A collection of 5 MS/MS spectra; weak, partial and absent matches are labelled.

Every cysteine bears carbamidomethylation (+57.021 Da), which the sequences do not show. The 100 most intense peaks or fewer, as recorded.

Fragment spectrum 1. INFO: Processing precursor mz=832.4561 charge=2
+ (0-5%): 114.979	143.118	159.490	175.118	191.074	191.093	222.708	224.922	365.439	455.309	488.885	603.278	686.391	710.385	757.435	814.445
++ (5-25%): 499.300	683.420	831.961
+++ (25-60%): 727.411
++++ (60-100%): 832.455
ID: RTLLAQYRVADMAR - toss-up
Peaks accounted for: y1 (175.118), b6 (683.420), p++ (832.455)

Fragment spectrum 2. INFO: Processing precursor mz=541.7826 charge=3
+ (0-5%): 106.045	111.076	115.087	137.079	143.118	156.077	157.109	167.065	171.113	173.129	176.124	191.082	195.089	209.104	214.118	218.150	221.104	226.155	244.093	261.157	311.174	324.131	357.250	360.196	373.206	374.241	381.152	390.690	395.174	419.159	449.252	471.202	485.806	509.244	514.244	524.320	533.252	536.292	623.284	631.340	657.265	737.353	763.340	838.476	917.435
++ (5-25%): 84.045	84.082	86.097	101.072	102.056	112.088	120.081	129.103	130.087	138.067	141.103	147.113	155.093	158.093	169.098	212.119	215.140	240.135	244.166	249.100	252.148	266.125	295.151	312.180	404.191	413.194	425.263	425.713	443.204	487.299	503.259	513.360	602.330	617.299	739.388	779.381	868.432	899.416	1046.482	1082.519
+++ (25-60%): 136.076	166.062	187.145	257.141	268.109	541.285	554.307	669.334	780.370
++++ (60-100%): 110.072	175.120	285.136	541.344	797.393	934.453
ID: not identified

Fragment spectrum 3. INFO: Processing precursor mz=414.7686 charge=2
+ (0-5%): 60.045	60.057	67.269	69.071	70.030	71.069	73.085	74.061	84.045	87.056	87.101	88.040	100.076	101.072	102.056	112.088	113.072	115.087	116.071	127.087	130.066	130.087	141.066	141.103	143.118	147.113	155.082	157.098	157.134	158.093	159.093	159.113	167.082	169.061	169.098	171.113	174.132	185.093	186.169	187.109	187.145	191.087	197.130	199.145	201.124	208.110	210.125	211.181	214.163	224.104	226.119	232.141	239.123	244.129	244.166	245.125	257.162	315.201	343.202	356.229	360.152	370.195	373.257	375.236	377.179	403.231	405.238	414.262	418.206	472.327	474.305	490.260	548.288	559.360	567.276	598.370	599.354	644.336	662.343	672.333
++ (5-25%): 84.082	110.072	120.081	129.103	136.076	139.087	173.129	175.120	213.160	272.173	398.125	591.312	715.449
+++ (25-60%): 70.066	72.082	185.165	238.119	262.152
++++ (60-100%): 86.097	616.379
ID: IVGSVVVR - very likely
Error: -0.3 ppm
Explained intensity: 57%
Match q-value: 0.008
Residues whose order the peaks leave open: none
Peaks accounted for: y1 (175.120), y3 (373.257), y4 (472.327), y5 (559.360), y6 (616.379), y7 (715.449), b2 (213.160), y1-NH3 (158.093), y2-NH3 (257.162), y3-NH3 (356.229), y6-H2O (598.370), y6-NH3 (599.354), a2 (185.165), int(VG-CO) (129.103), int(VG) (157.098), int(SV-CO) (159.113), int(SV-H2O) (169.098), int(SV) (187.109), int(VV) (199.145), int(VGS-H2O) (226.119), int(VGS) (244.129), imm S (60.045), imm V (72.082), imm L/I (86.097), imm R-NH3 (112.088), imm V M+1 (73.085), imm L/I M+1 (87.101), a2 M+1 (186.169), b2 M+1 (214.163)

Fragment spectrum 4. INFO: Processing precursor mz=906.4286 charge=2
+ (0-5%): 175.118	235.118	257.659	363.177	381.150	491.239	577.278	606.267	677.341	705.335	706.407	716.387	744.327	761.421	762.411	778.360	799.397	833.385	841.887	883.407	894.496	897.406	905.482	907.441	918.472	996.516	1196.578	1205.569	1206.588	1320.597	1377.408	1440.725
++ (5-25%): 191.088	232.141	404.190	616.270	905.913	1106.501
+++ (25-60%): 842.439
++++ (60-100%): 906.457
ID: ESRPGHREQQDPYGR - likely
Peaks accounted for: y1 (175.118), y2 (232.141), b10 (1205.569), b11 (1320.597), y14-NH3++ (833.385)

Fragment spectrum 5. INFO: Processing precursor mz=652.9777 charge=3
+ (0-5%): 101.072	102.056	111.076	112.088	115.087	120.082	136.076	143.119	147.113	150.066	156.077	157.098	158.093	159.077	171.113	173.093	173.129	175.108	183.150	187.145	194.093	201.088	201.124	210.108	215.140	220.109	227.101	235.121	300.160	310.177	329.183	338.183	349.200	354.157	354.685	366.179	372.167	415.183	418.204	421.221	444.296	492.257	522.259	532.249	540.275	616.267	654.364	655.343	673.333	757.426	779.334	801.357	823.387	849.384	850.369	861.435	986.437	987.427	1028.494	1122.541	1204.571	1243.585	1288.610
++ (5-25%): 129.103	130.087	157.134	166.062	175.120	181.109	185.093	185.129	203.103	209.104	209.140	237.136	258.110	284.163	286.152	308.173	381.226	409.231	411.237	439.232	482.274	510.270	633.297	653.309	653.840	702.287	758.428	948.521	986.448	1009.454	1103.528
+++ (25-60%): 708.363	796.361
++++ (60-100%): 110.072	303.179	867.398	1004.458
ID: no peptide assigned

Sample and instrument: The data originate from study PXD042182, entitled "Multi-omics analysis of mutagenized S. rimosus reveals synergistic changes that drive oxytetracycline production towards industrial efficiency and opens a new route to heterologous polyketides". The sample is from Streptomyces rimosus subsp. rimosus. For digestion, trypsin was used. What were the spectra measured on? Q Exactive HF. Fragments with a clear isotope pattern were recalculated as singly charged ions.